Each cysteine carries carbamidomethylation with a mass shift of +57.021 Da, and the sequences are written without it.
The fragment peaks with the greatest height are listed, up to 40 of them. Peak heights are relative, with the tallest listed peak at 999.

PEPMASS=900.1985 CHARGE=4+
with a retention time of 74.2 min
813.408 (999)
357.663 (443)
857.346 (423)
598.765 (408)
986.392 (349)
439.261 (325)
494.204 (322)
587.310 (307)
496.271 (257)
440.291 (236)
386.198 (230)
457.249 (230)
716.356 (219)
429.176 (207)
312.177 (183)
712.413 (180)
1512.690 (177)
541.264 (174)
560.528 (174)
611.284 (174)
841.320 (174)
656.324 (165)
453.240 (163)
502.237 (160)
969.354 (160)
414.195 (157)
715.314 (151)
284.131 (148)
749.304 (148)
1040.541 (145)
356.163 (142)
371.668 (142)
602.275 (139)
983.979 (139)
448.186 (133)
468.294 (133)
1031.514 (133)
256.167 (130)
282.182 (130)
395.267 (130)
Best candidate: CPRCPADEPLAIMKPEIVFFGENLPEQFHR
Probability correct: 0.90
Also possible: none close
Mods: only the fixed ones
Molecular formula: C161H245N43O45S3
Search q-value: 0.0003
Taxon: Homo sapiens
Measured neutral mass: 3596.765 Da
Stretches of unproven order: C1-R3, C4-A6, P9-L10, A11-E22, N23-L24, Q27-F28, H29-R30
Identified fragments: 312.177 y2, 587.310 y4, 716.356 y5, 813.408 y6, 1040.541 y8, 414.195 b3, 371.668 b6++, 857.346 b7, 429.176 b7++, 986.392 b8, 598.765 b10++, 969.354 b8-NH3, 386.198 a3, 282.182 PLA internal, 395.267 PLAI internal, 439.261 PEIV internal, 448.186 FGEN internal, 502.237 PEQF internal

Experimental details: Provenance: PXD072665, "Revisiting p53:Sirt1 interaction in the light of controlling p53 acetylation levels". Species sampled: Homo sapiens. Recorded for this sample: material: recombinant Sirt1; treatment: DSBU cross-linking; extract: AspN and trypsin digest. Proteins were cut into peptides with trypsin.